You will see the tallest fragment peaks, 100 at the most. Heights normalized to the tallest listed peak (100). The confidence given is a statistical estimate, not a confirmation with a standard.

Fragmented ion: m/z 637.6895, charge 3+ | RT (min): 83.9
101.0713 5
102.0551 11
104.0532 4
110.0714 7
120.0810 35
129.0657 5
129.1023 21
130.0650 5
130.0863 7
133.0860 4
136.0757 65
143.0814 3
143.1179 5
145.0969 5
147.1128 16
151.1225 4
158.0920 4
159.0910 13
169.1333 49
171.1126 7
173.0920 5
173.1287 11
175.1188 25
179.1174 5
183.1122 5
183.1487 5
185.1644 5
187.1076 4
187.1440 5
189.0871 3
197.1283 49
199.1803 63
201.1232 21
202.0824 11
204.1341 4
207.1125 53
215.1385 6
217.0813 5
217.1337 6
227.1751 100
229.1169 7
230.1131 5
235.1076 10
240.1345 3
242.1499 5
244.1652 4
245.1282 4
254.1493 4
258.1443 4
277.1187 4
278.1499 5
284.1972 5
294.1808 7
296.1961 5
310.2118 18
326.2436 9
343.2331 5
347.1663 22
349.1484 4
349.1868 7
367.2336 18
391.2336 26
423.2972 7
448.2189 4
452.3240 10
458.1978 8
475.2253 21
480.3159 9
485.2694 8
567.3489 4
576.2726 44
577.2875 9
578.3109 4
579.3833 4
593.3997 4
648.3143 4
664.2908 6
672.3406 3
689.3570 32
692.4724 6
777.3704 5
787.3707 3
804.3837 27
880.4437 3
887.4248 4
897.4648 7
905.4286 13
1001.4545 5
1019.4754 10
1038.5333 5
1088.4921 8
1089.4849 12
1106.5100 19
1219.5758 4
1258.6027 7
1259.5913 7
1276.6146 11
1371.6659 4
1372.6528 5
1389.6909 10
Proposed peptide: LLVPVLGLSNTDLTQGDR (0.99)
Mass error: -0.3 ppm
Explained intensity: 61%
From protein: DNA-directed RNA polymerase I subunit RPA1 (RpI1, P91875)
Protein positions: 272-289
Species: Drosophila melanogaster
Order taken from the database: G16-D17
Identified fragments:
imm(Q): 101.0713
int. LG-CO: 143.1179
y1-NH3: 158.0920
int. VP-CO: 169.1333
int. LG: 171.1126
int. LS-CO: 173.1287
y1: 175.1188
int. LS-H2O: 183.1122
int. LT-CO: 187.1440
int. TD-CO: 189.0871
int. VP: 197.1283
a2: 199.1803
int. LS: 201.1232
int. SN: 202.0824
int. LT: 215.1385
int. TD: 217.0813
b2: 227.1751
int. DL: 229.1169
int. TQ: 230.1131
int. GLS-H2O: 240.1345
int. GLS: 258.1443
int. LGL: 284.1972
int. VPV: 296.1961
int. LVP: 310.2118
b3: 326.2436
y3: 347.1663
int. PVLG: 367.2336
b4: 423.2972
y4-NH3: 458.1978
y4: 475.2253
int. PVLGL: 480.3159
int. PVLGLS: 567.3489
y5: 576.2726
y6: 689.3570
b7: 692.4724
y7: 804.3837
y8-H2O: 887.4248
y8: 905.4286
y9-H2O: 1001.4545
y9: 1019.4754
y10-H2O: 1088.4921
y10-NH3: 1089.4849
y10: 1106.5100
y12-H2O: 1258.6027
y12-NH3: 1259.5913
y12: 1276.6146
y13: 1389.6909

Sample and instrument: The sample was prepared from Drosophila melanogaster. The peptides come from proteins digested with trypsin. Recorded with HCD fragmentation (instrument: Q Exactive).